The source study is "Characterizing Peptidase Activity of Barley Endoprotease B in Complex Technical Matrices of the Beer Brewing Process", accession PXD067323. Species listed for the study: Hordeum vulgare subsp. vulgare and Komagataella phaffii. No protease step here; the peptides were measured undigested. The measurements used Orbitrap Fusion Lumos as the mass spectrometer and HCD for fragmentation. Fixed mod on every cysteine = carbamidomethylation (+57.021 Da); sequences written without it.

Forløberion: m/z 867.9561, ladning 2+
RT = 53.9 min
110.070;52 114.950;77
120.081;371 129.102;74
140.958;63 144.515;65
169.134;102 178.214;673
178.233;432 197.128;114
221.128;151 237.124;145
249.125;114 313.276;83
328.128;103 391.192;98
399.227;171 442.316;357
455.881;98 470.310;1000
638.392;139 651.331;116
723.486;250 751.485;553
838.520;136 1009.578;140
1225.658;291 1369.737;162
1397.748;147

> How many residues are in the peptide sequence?
17 residues in total.

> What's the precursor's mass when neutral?
1733.898 Da; that is (m/z − 1.00728) times 2.

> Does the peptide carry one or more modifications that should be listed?
No, nothing to report.

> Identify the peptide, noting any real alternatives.
RSIIPAISGNSETATFA
Match probability: 0.99

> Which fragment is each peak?
470.310 b4, 751.485 b7, 120.081 imm. F, 442.316 a4, 1225.658 b12, 723.486 a7, 221.128 int TF-CO, 1397.748 b14, 237.124 y2, 1009.578 b10, 838.520 b8, 249.125 int TF

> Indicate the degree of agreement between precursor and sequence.
Error in ppm: +1.6 (calculated m/z 867.9547).

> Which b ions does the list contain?
b4, b7, b8, b10, b12 and b14.

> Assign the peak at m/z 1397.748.
At m/z 1397.748: b14, corresponding to the first 14 residues (RSIIPAISGNSETA), charge 1+.